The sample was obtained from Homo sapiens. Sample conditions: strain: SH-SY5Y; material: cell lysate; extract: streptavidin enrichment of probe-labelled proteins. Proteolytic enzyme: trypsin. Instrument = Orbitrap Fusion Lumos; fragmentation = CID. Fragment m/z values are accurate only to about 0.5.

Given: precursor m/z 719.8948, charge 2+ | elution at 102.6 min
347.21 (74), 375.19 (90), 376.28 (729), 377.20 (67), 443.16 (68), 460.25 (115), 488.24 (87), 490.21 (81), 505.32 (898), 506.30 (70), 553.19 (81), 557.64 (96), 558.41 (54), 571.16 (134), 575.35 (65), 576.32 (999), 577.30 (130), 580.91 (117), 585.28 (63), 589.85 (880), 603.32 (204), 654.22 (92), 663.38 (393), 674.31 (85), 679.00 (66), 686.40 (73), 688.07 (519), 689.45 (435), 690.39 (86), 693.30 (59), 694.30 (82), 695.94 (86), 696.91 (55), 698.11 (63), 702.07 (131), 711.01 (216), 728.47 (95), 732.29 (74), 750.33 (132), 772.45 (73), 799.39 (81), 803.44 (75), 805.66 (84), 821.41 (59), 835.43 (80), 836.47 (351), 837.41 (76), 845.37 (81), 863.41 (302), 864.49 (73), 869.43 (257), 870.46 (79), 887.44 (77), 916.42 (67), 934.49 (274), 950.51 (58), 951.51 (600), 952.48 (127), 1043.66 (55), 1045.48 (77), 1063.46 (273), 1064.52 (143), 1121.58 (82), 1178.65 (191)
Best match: IFGGLDM[Oxidation]LAEK[TMT6plex]
Posterior probability: 99%
Chemical formula: C62[13C]4H108N13[15N]O19S | Calculated monoisotopic mass: 1437.7740 Da | Mass error: +0.7 ppm | Cleavages seen: 10 of 10 | Residues the ladder does not order: none
Assigned peaks:
576.32 y3
505.32 y2
589.85 y9++
376.28 y1
951.51 y6
689.45 y4
663.38 y10++
836.47 y5
863.41 b8
934.49 b9
1063.46 b10
711.01 p-H2O++
603.32 b6
1178.65 y9
750.33 b7
577.30 y3 M+1
952.48 y6 M+1
580.91 y9-H2O++
460.25 a5
375.19 b4
488.24 b5
690.39 y4 M+1
1121.58 y8
845.37 b8-H2O
835.43 a8
1045.48 b10-H2O
837.41 y5 M+1
347.21 a4
732.29 b7-H2O
864.49 b8 M+1
506.30 y2 M+1
377.20 y1 M+1
916.42 b9-H2O
575.35 a6
585.28 b6-H2O